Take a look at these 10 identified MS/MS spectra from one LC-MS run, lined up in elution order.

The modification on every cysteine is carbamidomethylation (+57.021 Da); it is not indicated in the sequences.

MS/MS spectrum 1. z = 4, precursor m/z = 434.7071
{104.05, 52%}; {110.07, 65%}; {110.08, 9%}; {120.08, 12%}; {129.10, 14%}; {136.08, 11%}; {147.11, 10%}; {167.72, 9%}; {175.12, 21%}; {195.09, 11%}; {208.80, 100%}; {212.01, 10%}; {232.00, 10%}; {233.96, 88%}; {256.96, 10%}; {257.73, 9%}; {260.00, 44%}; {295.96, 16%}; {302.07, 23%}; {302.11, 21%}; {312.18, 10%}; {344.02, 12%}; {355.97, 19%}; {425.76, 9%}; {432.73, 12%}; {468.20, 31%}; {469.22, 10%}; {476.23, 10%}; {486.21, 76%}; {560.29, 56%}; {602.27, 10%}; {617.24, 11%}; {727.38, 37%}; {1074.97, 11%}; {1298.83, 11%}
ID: HGFSGMPASHGASLSHR (probable)
Peak labels:
175.12  y1
312.18  y2
727.38  y7
432.73  y8^2+
560.29  y11^2+
195.09  b2
486.21  b5
617.24  b6
468.20  b5-18
104.05  imm. M
110.07  imm. H
120.08  imm. F

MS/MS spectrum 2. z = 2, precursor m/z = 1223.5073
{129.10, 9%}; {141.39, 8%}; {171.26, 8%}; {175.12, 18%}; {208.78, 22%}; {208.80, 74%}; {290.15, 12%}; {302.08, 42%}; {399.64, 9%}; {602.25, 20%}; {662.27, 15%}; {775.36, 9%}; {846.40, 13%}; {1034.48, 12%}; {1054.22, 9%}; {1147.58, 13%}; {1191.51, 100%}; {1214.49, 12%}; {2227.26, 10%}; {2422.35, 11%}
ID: (+42.01)-SNDKDSM(+15.99)NM(+15.99)SDLSTALNEEDR (probable)
Peak labels:
175.12  y1
290.15  y2
662.27  y5
775.36  y6
846.40  y7
1034.48  y9
602.25  b5
1191.51  precursor-64^2+
1214.49  precursor-18^2+

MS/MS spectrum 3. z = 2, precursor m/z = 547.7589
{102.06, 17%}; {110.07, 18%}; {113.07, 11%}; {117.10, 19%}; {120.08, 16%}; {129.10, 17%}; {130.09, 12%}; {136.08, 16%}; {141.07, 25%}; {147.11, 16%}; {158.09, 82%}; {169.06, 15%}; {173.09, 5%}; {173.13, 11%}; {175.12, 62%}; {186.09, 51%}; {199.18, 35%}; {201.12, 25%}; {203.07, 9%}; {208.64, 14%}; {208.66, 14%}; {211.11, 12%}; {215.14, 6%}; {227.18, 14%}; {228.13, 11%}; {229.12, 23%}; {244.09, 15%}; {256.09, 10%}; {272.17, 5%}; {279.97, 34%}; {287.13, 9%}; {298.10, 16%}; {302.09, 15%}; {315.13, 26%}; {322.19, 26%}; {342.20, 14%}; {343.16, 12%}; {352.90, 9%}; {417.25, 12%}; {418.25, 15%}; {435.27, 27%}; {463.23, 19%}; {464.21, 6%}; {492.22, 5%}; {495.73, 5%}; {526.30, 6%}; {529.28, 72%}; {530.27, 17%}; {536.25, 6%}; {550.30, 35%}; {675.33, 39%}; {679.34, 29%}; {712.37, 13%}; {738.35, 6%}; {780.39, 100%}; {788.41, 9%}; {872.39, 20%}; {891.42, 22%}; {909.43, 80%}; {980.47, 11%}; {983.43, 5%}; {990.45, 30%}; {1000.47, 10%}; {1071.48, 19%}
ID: NAETEDIFR (secure)
Peak labels:
175.12  y1
322.19  y2
435.27  y3
550.30  y4
679.34  y5
780.39  y6
909.43  y7
980.47  y8
186.09  b2
315.13  b3
418.25  y3-17
891.42  y7-18
169.06  b2-17
298.10  b3-17
158.09  a2
287.13  a3
201.12  int(DI-28)
229.12  int(DI)
102.06  imm. E
120.08  imm. F
Probable co-eluting peptide: VQDLLAQCGEHLEK, charge 3, m/z 547.28; its peaks: y1 147.11, b2 228.13, b3 343.16, y4 526.30, y6 712.37, y7 872.39

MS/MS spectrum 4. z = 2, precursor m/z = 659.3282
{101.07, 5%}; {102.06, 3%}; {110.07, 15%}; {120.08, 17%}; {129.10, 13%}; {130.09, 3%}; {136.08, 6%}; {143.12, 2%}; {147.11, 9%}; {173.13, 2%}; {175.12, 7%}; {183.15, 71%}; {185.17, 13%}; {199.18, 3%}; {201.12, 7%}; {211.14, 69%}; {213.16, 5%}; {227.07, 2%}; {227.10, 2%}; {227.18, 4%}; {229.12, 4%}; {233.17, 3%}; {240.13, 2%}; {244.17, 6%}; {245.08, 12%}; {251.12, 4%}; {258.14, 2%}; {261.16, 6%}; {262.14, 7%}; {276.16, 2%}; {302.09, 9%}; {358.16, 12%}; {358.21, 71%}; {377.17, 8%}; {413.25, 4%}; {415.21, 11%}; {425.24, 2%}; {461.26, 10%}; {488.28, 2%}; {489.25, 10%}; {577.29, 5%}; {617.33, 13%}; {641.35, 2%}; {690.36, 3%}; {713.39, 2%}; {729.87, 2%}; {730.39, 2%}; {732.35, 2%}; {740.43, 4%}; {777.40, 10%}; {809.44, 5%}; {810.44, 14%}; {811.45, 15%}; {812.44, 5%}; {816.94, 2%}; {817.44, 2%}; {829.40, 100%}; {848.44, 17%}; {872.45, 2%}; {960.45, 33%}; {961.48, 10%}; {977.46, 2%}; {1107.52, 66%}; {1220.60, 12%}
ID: PLFMPDEELAR (secure)
Peak labels:
175.12  y1
488.28  y4
617.33  y5
732.35  y6
829.40  y7
415.21  y7^2+
960.45  y8
1107.52  y9
1220.60  y10
211.14  b2
358.21  b3
489.25  b4
183.15  a2
461.26  a4
227.07  int(DE-18)
233.17  int(LF-28)
245.08  int(DE)
261.16  int(LF)
102.06  imm. E
120.08  imm. F

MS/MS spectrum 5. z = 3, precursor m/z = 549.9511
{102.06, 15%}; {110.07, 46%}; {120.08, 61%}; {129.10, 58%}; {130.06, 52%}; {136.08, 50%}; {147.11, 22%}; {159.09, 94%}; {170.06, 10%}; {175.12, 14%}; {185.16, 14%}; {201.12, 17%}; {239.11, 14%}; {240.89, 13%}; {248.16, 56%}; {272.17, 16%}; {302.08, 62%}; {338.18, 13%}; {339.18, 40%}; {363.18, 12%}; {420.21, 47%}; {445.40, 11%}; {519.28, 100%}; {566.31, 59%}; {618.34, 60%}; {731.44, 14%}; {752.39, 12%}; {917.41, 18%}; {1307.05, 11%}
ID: TKEEGWWLVVGDTK (secure)
Peak labels:
147.11  y1
248.16  y2
363.18  y3
420.21  y4
519.28  y5
618.34  y6
917.41  b7
129.10  y1-18
102.06  imm. E
159.09  imm. W

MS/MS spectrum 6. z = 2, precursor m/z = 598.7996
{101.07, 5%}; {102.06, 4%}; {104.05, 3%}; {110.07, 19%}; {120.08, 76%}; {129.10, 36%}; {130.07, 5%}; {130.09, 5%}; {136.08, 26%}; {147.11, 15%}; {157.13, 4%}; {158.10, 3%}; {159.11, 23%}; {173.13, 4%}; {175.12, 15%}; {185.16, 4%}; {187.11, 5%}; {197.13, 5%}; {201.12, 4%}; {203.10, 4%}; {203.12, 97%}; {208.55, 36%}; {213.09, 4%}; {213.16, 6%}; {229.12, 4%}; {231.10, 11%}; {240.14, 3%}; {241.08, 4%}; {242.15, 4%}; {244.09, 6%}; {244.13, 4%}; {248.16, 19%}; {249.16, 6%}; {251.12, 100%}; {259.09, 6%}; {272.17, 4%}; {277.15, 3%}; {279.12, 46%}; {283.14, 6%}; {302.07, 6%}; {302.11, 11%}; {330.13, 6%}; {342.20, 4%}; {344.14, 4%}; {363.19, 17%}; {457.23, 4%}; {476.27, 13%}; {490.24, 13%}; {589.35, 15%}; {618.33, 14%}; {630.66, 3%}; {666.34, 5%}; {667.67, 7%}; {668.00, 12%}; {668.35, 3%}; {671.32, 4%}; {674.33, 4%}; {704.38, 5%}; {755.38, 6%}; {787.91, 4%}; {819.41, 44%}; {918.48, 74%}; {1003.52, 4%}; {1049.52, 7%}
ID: FMVDDILDTK (secure)
Peak labels:
147.11  y1
248.16  y2
363.19  y3
476.27  y4
589.35  y5
704.38  y6
819.41  y7
918.48  y8
1049.52  y9
279.12  b2
129.10  y1-18
130.09  y1-17
251.12  a2
201.12  int(DI-28)
229.12  int(DI)
330.13  int(VDD)
342.20  int(DIL)
344.14  int(DDI)
104.05  imm. M
120.08  imm. F

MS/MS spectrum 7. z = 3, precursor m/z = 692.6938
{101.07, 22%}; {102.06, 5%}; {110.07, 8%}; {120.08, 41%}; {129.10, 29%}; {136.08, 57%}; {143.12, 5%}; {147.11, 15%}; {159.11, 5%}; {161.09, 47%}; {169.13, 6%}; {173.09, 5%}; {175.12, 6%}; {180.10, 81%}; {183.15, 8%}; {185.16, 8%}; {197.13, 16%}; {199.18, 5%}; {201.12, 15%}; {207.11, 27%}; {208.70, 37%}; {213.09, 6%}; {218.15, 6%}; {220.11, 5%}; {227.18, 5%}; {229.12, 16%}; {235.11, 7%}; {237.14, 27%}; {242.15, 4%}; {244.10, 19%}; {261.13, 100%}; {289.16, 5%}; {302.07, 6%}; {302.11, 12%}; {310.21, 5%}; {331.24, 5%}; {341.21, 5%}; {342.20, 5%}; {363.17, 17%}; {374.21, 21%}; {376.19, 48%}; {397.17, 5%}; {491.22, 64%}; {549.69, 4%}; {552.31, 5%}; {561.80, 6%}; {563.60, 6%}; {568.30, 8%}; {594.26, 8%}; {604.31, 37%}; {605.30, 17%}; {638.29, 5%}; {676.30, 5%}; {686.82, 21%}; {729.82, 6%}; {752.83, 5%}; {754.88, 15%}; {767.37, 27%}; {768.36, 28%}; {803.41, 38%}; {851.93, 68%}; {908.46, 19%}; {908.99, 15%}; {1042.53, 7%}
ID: LM(+15.99)LPPPQISDHELEEIAK (probable)
Peak labels:
147.11  y1
218.15  y2
331.24  y3
754.88  y13^2+
803.41  y14^2+
851.93  y15^2+
568.30  y15^3+
908.46  y16^2+
261.13  b2
374.21  b3
129.10  y1-18
201.12  y2-17
197.13  b2-64
310.21  b3-64
101.07  imm. Q
102.06  imm. E
110.07  imm. H

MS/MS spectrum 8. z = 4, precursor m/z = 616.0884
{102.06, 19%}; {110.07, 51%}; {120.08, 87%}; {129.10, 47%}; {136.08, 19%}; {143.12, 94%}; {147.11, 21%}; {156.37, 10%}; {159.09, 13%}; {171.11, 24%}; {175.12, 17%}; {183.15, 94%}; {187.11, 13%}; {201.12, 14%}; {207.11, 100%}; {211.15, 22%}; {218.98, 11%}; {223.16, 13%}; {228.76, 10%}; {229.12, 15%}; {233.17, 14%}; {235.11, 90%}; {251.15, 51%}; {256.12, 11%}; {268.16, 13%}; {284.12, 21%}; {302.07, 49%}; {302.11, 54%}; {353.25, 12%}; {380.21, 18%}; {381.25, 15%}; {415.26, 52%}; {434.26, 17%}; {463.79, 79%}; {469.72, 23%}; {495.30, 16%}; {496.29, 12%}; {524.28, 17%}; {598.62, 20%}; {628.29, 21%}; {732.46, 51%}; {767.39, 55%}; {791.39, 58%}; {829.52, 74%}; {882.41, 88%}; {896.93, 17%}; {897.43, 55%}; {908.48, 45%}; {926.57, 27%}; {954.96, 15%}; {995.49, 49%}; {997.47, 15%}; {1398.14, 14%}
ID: HLFPNWIKPADSEPPPLLVYK (probable)
Peak labels:
147.11  y1
732.46  y6
829.52  y7
415.26  y7^2+
926.57  y8
463.79  y8^2+
251.15  b2
908.48  b7
129.10  y1-18
380.21  b3-18
223.16  a2
284.12  int(PAD)
102.06  imm. E
110.07  imm. H
120.08  imm. F
136.08  imm. Y
159.09  imm. W

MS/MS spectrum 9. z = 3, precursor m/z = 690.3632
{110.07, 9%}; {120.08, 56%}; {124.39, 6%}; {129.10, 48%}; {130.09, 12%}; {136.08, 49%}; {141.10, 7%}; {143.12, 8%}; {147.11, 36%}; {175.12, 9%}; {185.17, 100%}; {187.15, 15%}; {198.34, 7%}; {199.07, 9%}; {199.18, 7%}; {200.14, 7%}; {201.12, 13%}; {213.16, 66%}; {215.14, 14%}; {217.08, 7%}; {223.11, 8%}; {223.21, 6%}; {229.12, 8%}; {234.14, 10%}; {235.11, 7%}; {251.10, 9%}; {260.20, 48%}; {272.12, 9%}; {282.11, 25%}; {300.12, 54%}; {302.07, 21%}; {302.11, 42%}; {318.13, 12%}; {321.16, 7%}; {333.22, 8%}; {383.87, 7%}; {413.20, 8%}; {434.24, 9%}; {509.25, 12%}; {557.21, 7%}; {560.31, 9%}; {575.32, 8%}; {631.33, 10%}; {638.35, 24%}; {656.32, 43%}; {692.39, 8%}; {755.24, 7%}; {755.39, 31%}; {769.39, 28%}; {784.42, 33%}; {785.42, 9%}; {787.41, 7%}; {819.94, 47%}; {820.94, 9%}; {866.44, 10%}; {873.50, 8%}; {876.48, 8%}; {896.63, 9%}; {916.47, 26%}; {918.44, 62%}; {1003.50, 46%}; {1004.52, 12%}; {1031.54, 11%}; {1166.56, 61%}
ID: DTTLASVEELHTLVGGADIK (probable)
Peak labels:
147.11  y1
260.20  y2
560.31  y6
873.50  y9
784.42  y15^2+
819.94  y16^2+
876.48  y17^2+
217.08  b2
318.13  b3
755.39  b14^2+
129.10  y1-18
130.09  y1-17
199.07  b2-18
300.12  b3-18
413.20  b4-18
110.07  imm. H
Probable co-eluting peptide: VLYSFMTGFVSK, charge 2, m/z 689.86; its peaks: b2 213.16, y2 234.14, y3 333.22, y6 638.35, y7 769.39, y8 916.47, y9 1003.50, y10 1166.56

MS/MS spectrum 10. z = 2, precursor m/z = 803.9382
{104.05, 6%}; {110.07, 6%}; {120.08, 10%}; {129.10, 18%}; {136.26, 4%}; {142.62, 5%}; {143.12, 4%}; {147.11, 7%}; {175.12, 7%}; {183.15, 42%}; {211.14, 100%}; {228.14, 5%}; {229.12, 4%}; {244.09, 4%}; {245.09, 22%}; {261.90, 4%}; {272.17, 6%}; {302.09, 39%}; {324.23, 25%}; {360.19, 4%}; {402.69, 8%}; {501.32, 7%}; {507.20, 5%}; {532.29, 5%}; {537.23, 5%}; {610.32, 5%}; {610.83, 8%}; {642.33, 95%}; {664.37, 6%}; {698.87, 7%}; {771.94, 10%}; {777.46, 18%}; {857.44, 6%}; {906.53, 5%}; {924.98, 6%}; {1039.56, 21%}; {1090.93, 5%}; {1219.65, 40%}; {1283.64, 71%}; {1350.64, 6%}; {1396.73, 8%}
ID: IPIPM(+15.99)FDLYGVGLR (secure)
Peak labels:
175.12  y1
501.32  y5
664.37  y6
777.46  y7
1039.56  y9
1283.64  y11
642.33  y11^2+
1396.73  y12
698.87  y12^2+
211.14  b2
324.23  b3
1219.65  y11-64
610.32  y11-64^2+
183.15  a2
771.94  precursor-64^2+
229.12  int(DL)
245.09  int(PM(+15.99))
104.05  imm. M
120.08  imm. F
610.83  y11-64^2+ iso1

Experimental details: Taxon: Arabidopsis thaliana. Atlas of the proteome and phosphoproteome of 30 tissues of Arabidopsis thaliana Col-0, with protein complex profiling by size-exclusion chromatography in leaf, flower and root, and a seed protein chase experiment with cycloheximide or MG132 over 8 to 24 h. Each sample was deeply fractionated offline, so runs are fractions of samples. Enzyme used for proteolysis: trypsin. Setup: Q Exactive HF, HCD.